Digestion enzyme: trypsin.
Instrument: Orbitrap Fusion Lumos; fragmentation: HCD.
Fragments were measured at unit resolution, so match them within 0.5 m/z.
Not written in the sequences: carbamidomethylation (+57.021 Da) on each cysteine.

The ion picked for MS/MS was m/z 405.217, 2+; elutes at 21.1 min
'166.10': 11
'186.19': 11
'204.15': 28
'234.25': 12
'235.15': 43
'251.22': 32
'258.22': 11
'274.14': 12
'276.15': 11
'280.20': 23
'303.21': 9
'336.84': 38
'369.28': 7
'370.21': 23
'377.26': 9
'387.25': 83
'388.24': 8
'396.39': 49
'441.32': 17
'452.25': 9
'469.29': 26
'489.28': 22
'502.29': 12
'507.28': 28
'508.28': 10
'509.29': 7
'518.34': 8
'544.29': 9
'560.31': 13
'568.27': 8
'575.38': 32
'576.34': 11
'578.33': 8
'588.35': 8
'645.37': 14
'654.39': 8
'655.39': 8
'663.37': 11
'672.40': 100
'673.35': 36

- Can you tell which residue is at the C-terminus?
  That is lysine (K).

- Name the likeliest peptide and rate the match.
  HPGTNVGK 99%

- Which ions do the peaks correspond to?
  - y2-H2O, 186.19
- y2, 204.15
- b2, 235.15
- b3-H2O, 274.14
- y3, 303.21
- y7^2, 336.84
- precursor-H2O^2, 396.39
- b5-H2O, 489.28
- b5, 507.28
- b5 M+1, 508.28
- y5, 518.34
- y6, 575.38
- y6 M+1, 576.34
- a6, 578.33
- b6-H2O, 588.35
- b7-H2O, 645.37
- y7-H2O, 654.39
- b7, 663.37
- y7, 672.40
- y7 M+1, 673.35

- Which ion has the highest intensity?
  At m/z 672.40 the ion is y7, which denotes the last 7 residues (PGTNVGK), charge 1+.